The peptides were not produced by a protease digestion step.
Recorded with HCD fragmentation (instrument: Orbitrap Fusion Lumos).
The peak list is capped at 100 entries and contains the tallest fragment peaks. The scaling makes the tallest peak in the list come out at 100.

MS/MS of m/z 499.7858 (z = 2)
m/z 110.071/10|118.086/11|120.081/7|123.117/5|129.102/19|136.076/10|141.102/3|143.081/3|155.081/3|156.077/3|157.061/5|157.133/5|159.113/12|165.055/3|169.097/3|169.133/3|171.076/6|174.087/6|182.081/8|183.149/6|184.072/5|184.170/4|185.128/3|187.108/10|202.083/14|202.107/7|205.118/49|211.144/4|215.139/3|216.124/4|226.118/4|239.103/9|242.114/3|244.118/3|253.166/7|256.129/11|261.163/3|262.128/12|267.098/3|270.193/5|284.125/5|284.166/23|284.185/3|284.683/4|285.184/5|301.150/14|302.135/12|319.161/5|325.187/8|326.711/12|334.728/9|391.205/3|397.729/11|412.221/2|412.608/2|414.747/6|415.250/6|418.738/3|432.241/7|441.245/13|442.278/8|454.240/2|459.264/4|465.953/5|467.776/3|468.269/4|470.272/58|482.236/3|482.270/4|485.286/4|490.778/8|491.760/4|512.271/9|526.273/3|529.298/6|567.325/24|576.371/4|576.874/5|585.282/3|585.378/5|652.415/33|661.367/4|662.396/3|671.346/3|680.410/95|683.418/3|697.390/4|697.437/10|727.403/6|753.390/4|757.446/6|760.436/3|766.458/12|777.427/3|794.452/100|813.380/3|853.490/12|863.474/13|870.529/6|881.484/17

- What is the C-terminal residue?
  Valine (V).

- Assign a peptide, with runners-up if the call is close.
  IRAEPLNSV
Posterior probability: 0.99

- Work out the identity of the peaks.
  - b7, 794.452
- b6, 680.410
- b4, 470.272
- y2, 205.118
- a6, 652.415
- b5, 567.325
- b5²⁺, 284.166
- b8, 881.484
- int NS, 202.083
- y3-H2O, 301.150
- b8-H2O, 863.474
- b8²⁺, 441.245
- a7, 766.458
- y3-NH3, 302.135
- a8, 853.490
- y1, 118.086
- b7²⁺, 397.729
- y2-H2O, 187.108
- y5-NH3, 512.271
- a4, 442.278
- int PLN, 325.187
- prec-H2O²⁺, 490.778
- y4, 432.241
- b2-NH3, 253.166
- int PL-CO, 183.149
- y5, 529.298
- int NS-CO, 174.087
- y3, 319.161
- b2, 270.193
- int NS-H2O, 184.072
- int PL, 211.144
- b6-H2O, 662.396
- b7-NH3, 777.427
- int RAEP, 454.240
- int PLNS, 412.221

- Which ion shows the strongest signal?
  Ion: b7. m/z: 794.452. Corresponds to the first 7 residues (IRAEPLN), charge 1+.

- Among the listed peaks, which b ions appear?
  b2, b4, b5, b6, b7 and b8.

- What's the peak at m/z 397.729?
  The peak at m/z 397.729 is b7²⁺: the first 7 residues (IRAEPLN), charge 2+.